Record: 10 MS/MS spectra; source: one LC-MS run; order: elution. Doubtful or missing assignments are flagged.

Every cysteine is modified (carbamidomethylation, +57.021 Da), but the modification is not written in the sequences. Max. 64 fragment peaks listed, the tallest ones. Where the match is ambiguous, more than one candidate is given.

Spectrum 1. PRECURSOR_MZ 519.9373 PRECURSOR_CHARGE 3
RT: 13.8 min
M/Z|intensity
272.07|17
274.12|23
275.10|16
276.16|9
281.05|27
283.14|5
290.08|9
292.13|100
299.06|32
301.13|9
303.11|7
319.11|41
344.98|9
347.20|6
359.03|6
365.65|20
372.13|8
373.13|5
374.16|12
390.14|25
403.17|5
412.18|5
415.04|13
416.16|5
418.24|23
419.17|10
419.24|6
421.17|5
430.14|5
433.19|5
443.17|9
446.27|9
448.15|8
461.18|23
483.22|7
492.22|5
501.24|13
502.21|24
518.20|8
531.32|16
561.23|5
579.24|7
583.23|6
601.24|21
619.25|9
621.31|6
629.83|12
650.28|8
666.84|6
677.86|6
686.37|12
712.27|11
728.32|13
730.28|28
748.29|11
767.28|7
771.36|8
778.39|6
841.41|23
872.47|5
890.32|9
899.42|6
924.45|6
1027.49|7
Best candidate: DALARN[Deamidated]EQQLATAR (fairly confident)
Intensity explained: 12%; Protein's organism: Myxococcus xanthus; Order not shown by the fragments: D1-A2, A4-E7, T12-R14
Fragment annotation: {"y(3)": 347.20, "y(4)": 418.24, "y(5)": 531.32, "y(11)-NH3 2+": 621.31, "y(11) 2+": 629.83, "y(12)-NH3 2+": 677.86, "y(12) 2+": 686.37, "b(7)": 771.36, "b(8)": 899.42, "b(9)": 1027.49}

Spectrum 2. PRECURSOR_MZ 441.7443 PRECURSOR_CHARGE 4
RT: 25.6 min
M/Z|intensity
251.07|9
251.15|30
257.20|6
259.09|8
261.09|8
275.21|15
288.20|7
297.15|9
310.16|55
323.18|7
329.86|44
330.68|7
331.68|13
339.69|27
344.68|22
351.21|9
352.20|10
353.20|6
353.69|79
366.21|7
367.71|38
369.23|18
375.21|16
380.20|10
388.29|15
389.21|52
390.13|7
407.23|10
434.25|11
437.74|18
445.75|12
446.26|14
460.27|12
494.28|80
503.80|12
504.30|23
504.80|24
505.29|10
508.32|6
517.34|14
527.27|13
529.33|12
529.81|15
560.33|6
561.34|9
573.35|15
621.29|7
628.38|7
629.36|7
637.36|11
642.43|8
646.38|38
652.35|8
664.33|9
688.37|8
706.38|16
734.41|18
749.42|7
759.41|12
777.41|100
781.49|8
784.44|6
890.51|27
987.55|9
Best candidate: LHTK[Biotin]APLMEELKK (fairly confident)
Intensity explained: 60%; Protein's organism: Myxococcus xanthus; Order not shown by the fragments: L1-H2
Fragment annotation: {"b(2)": 251.15, "y(2)-H2O": 257.20, "int(EE)": 259.09, "int(ME)": 261.09, "y(2)": 275.21, "b(7) 3+": 329.86, "b(4)-H2O 2+": 344.68, "b(3)": 352.20, "b(4) 2+": 353.69, "b(5)-H2O 2+": 380.20, "y(3)": 388.29, "b(5) 2+": 389.21, "int(MEE)": 390.13, "b(6) 2+": 437.74, "y(7) 2+": 445.75, "b(7) 2+": 494.28, "y(4)": 517.34, "int(TK[Biotin]A)": 527.27, "y(9) 2+": 529.81, "y(5)-H2O": 628.38, "y(5)-NH3": 629.36, "y(5)": 646.38, "int(HTK[Biotin]A)": 664.33, "b(4)-H2O": 688.37, "b(4)": 706.38, "b(5)-H2O": 759.41, "b(5)": 777.41, "y(7)": 890.51, "b(7)": 987.55}

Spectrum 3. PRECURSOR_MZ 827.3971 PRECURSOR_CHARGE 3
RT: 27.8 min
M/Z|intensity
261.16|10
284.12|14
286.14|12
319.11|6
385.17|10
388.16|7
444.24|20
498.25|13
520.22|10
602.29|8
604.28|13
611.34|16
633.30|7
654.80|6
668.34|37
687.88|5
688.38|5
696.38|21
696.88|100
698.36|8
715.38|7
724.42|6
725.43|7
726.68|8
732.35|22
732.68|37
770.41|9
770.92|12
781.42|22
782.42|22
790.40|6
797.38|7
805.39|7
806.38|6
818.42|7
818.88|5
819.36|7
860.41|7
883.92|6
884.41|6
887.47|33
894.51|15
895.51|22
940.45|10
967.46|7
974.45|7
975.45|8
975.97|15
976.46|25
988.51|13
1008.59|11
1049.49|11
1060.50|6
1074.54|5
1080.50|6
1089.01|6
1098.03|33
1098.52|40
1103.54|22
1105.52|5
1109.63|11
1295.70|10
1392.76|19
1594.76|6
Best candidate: EGVPFANATPNASVDTPALQEMAK with a sodium ion in place of a proton (+21.982 Da) (unlocalised) (tentative)
Fragment annotation: {"b(3)": 286.14, "y(8) 2+": 444.24, "int(PFANAT)": 602.29, "y(21) 3+": 732.35, "y(21) 3+ M+1": 732.68, "y(15) 2+": 797.38, "y(8)": 887.47, "y(18) 2+": 940.45, "y(19) 2+": 975.97, "y(19) 2+ M+1": 976.46, "y(9)": 988.51, "y(20) 2+": 1049.49, "b(11)-H2O": 1080.50, "y(21)-H2O 2+": 1089.01, "y(21) 2+": 1098.03, "b(11)": 1098.52}

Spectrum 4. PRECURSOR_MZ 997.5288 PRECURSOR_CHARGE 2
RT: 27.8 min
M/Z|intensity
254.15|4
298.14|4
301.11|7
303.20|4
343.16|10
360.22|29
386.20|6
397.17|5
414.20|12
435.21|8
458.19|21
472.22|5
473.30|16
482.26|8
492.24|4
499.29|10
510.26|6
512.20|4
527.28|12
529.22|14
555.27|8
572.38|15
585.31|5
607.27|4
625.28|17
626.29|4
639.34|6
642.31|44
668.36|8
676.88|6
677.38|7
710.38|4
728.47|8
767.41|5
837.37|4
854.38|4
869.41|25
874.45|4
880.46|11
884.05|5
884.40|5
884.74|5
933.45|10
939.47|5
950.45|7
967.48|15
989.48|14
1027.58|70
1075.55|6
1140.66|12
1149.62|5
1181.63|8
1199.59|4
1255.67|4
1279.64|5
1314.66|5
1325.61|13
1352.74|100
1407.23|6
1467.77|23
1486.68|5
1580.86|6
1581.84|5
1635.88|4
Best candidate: LAN[Deamidated]NLDPDLPSDGVVIGVGK (leaning) / LANN[Deamidated]LDPDLPSDGVVIGVGK (doubtful)
The site of the modification is ambiguous.
Fragment annotation (first sequence): {"int(AN[Deamidated]N)": 301.11, "y(3)": 303.20, "int(N[Deamidated]NL)": 343.16, "y(4)": 360.22, "a(4)": 386.20, "b(4)-NH3": 397.17, "b(4)": 414.20, "int(N[Deamidated]NLD)": 458.19, "y(5)": 473.30, "a(5)": 499.29, "b(5)-NH3": 510.26, "b(5)": 527.28, "int(PSDGVV)": 555.27, "y(6)": 572.38, "b(6)": 642.31, "y(14)-NH3 2+": 668.36, "y(14) 2+": 676.88, "y(14) 2+ M+1": 677.38, "y(8)": 728.47, "a(9)": 939.47, "b(9)-NH3": 950.45, "b(9)": 967.48, "y(11)": 1027.58, "y(12)": 1140.66, "y(14)": 1352.74, "y(15)": 1467.77, "y(16)": 1580.86}

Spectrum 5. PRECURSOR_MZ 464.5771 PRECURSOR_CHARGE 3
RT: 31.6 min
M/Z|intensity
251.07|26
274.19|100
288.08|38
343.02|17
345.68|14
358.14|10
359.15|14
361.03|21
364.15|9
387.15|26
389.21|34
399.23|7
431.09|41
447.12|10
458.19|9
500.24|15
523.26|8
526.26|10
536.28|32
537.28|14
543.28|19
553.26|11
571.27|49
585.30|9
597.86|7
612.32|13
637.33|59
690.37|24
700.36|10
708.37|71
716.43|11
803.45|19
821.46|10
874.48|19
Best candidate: N[Deamidated]GDVIAIATFDVR (confident)
Intensity explained: 68%; Order not shown by the fragments: N1-D3, V12-R13
Fragment annotation: {"y(2)": 274.19, "b(3)": 288.08, "y(6)-H2O 2+": 345.68, "a(4)": 359.15, "int(TFD)": 364.15, "b(4)": 387.15, "y(3)": 389.21, "b(5)": 500.24, "y(4)": 536.28, "a(6)": 543.28, "b(6)-H2O": 553.26, "b(6)": 571.27, "y(5)": 637.33, "y(6)": 708.37, "y(7)-H2O": 803.45, "y(7)": 821.46, "y(8)-H2O": 874.48}

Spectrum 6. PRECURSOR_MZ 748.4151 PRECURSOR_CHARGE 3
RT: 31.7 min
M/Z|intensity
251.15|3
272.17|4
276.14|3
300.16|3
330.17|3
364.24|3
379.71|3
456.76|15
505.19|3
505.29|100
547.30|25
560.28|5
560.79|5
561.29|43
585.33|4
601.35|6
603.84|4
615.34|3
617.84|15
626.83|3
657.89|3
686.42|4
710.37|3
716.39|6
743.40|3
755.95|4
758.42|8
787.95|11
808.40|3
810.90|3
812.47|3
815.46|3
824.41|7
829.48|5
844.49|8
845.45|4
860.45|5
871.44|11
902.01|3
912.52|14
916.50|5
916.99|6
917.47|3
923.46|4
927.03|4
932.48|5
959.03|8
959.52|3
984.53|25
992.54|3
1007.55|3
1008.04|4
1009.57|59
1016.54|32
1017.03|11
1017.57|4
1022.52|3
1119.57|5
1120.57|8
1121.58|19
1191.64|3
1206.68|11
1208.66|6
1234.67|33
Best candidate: FQQVRPDLHIPPEIEAVVR (fairly confident)
Intensity explained: 56%; Specificity: one end was not made by the enzyme; Order not shown by the fragments: F1-Q2, Q3-D7, I14-R19
Fragment annotation: {"int(LH)": 251.15, "b(2)": 276.14, "int(EAV)": 300.16, "int(LHI)": 364.24, "y(8) 2+": 456.76, "y(9) 2+": 505.29, "b(9) 2+": 561.29, "b(10) 2+": 617.84, "y(6)": 686.42, "y(7)": 815.46, "b(7)": 871.44, "y(8)": 912.52, "b(8)": 984.53, "y(9)-NH3": 992.54, "y(9)": 1009.57, "b(9)": 1121.58, "b(10)": 1234.67}

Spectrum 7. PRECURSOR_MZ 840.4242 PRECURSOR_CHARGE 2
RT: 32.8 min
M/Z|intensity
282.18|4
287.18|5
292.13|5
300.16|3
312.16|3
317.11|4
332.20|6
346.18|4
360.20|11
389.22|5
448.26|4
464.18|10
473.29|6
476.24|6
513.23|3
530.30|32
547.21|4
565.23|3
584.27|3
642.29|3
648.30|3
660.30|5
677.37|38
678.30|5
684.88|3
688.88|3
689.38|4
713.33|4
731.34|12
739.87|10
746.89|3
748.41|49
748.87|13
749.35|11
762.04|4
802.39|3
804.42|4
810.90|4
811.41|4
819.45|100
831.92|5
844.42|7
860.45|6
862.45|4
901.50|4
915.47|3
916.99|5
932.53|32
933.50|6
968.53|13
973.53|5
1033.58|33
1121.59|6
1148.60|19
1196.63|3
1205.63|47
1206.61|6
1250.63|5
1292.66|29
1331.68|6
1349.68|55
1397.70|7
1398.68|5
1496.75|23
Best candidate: no peptide assigned

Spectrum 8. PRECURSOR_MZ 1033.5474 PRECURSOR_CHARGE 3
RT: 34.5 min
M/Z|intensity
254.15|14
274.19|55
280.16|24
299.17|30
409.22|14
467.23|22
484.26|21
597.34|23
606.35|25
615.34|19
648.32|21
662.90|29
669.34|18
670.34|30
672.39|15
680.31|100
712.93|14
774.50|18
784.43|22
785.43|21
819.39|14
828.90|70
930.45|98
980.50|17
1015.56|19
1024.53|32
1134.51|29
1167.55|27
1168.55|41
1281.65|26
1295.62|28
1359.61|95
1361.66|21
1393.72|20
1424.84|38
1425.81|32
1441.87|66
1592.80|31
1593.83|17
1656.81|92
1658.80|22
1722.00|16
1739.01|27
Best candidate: QAVQGIAPLHITLVPSLPQGM[Oxidation]PLTDDDVR as its M+1 isotope (fairly confident)
Intensity explained: 68%; Protein's organism: Myxococcus xanthus; Order not shown by the fragments: Q1-V3, Q4-G5, A7-H10, I11-T12, L13-V14, P15-L17, P18-Q19, G20-M21, P22-D27, V28-R29
Fragment annotation: {"y(2)": 274.19, "b(3)": 299.17, "b(4)-H2O": 409.22, "b(5)-NH3": 467.23, "b(5)": 484.26, "b(6)": 597.34, "b(12)-H2O 2+": 606.35, "b(12) 2+": 615.34, "y(12)-CH4SO 2+": 648.32, "b(13)-H2O 2+": 662.90, "y(12) 2+": 680.31, "y(15) 2+": 828.90, "y(8)": 930.45, "b(10)": 1015.56, "y(10)": 1134.51, "y(12)-CH4SO": 1295.62, "y(12)": 1359.61, "b(14)-NH3": 1424.84, "b(14)": 1441.87, "y(15)-CH4SO": 1592.80, "y(15)": 1656.81, "b(17)-NH3": 1722.00, "b(17)": 1739.01}

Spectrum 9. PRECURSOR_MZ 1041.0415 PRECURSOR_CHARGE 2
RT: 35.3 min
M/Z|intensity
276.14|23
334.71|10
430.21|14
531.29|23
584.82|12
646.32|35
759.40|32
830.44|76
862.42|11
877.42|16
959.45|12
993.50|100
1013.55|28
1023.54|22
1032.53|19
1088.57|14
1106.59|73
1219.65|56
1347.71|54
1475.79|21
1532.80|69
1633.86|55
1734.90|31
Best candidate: FAGATTGQQLLYALDEQVR (confident)
Intensity explained: 81%; Specificity: one end was not made by the enzyme; Order not shown by the fragments: F1-G3, E16-R19
Fragment annotation: {"b(3)": 276.14, "b(5)-H2O": 430.21, "y(4)": 531.29, "y(5)": 646.32, "y(6)": 759.40, "y(7)": 830.44, "b(9)": 862.42, "y(8)": 993.50, "parent-NH3 2+": 1032.53, "b(11)": 1088.57, "y(9)": 1106.59, "y(11)": 1347.71, "y(12)": 1475.79, "y(13)": 1532.80, "y(14)": 1633.86, "y(15)": 1734.90}

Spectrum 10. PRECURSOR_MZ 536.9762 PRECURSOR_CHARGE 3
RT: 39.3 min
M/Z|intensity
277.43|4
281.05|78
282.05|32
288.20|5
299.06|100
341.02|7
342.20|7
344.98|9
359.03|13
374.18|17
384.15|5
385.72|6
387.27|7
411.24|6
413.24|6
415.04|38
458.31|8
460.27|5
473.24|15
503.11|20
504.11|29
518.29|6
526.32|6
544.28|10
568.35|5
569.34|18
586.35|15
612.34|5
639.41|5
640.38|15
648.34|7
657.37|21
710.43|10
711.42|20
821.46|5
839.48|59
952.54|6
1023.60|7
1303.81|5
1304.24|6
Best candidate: MIEVIAIQAAQ[Ammonia-loss]AVLR (leaning)
Fragment annotation: {"y(2)": 288.20, "int(IEV)": 342.20, "b(3)": 374.18, "y(3)": 387.27, "int(EVIA)": 413.24, "y(4)": 458.31, "b(4)": 473.24, "y(5)": 569.34, "y(6)": 640.38, "b(6)": 657.37, "y(7)": 711.42, "y(8)": 839.48, "y(10)": 1023.60}

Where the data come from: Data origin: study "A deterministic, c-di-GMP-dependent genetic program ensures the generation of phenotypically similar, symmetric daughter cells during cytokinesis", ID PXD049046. The biological source of the sample is Myxococcus xanthus. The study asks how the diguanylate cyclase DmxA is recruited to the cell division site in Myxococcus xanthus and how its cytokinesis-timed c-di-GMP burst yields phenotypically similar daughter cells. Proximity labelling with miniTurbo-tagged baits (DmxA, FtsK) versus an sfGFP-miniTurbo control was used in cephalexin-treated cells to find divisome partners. Sample details: material: cells; treatment: biotin 100 µM and cephalexin 35 µg/ml; time: 4 h; medium: 1% CTT liquid medium; extract: streptavidin enrichment of biotinylated proteins, on-bead tryptic digest. The enzyme used for digestion was trypsin. Which instrument and fragmentation? Orbitrap Exploris 480 and HCD.